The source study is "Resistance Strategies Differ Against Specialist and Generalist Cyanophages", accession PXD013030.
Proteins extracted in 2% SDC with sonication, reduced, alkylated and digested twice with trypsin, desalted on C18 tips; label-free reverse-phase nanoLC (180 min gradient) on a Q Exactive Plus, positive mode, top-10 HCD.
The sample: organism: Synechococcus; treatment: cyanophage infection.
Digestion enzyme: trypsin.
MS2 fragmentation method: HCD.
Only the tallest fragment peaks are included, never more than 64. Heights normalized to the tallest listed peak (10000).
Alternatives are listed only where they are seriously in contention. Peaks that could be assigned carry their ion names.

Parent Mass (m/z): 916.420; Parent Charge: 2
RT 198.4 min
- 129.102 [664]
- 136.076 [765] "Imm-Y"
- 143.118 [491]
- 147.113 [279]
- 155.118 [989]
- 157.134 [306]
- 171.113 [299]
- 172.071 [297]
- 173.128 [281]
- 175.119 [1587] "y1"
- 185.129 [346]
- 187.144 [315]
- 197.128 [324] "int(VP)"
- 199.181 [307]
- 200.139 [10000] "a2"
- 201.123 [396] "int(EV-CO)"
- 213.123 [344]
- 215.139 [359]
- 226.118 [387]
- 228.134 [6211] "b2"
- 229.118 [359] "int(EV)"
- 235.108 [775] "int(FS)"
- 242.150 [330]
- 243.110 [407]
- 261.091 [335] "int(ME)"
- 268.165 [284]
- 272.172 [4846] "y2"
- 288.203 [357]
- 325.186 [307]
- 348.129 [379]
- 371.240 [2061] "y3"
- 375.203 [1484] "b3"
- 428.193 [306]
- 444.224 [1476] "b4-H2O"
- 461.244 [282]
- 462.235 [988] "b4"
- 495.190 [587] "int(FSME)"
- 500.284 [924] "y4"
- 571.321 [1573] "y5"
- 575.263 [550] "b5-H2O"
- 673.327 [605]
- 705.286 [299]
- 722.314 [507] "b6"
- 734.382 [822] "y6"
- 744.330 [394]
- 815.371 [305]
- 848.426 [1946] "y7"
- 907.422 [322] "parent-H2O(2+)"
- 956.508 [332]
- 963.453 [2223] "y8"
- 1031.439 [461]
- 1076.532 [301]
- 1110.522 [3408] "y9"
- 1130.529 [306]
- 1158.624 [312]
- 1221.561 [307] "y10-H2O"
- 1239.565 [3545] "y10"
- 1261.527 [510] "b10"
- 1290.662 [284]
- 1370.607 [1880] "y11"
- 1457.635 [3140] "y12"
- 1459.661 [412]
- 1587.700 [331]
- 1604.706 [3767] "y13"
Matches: {"(+57.02)-GIFSMEFDNYAEVPR": 0.70}